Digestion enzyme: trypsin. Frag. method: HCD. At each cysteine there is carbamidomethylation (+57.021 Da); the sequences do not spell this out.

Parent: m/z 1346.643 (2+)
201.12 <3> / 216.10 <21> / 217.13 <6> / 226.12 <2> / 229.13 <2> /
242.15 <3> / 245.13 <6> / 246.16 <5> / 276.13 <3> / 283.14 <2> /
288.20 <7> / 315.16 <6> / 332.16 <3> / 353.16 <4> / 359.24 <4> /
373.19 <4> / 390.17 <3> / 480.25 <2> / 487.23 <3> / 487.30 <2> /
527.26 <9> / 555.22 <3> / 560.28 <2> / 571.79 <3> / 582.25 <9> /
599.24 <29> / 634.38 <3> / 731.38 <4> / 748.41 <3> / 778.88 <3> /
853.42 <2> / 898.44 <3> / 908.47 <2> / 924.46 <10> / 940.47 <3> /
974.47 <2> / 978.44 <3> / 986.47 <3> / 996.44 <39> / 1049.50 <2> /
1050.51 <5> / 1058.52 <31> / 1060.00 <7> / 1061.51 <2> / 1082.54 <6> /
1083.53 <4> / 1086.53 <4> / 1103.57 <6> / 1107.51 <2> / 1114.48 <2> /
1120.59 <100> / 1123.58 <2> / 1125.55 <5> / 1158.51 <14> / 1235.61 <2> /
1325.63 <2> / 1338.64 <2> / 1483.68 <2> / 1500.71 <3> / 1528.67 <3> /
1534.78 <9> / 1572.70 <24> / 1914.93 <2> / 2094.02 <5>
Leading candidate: TNVFDPFSLDLWDPFQNFQLAR with a sodium ion in place of a proton (+21.982 Da); the site is not settled 0.90
Peaks accounted for: 201.12 internal SL, 216.10 b_2, 217.13 internal PF-CO, 229.13 y_2-NH3, 242.15 internal QL, 245.13 internal PF, 246.16 y_2, 276.13 internal FQ, 315.16 b_3, 332.16 internal PFS, 359.24 y_3, 373.19 internal PFQ, 390.17 internal FQN, 487.23 internal PFQN, 487.30 y_4, 560.28 internal PFSLD, 599.24 b_5, 731.38 y_6-NH3, 748.41 y_6, 1103.57 y_9-NH3, 1107.51 y_18-NH3 2+, 1120.59 y_9, 1158.51 b_10, 1235.61 y_10, 1534.78 y_12, 1572.70 b_13